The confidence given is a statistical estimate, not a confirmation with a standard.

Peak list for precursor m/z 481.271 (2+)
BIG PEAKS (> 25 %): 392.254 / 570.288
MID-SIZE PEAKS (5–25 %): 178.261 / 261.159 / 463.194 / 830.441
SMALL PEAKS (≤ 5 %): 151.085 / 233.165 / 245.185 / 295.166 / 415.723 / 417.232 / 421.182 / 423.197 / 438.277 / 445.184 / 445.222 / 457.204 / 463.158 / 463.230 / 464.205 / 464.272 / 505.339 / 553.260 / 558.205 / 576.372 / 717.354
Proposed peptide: AGQEAIFIL (prob. 99%)
PTMs: none
Molecular formula: C45H72N10O13
Calculated monoisotopic mass: 960.5280 Da
Explained intensity: 84%
Bond coverage: 5 of 8
Protein's organism: Homo sapiens
Observed mass: 960.527 Da
Fragment ions:
m/z 233.165: IF-CO internal
m/z 245.185: y2
m/z 261.159: IF internal
m/z 392.254: y3
m/z 457.204: b5
m/z 505.339: y4
m/z 553.260: b6-NH3
m/z 570.288: b6
m/z 576.372: y5
m/z 717.354: b7
m/z 830.441: b8

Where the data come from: Source organism: Homo sapiens. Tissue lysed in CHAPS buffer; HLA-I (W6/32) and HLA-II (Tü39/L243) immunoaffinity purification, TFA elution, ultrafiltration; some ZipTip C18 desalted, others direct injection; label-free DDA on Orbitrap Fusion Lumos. Sample conditions: material: brain tumor tissue; clinical group: medulloblastoma; extract: HLA class I immunoprecipitation (W6/32). The experiment did not involve protease digestion of the sample. Acquisition: CID on Orbitrap Fusion Lumos.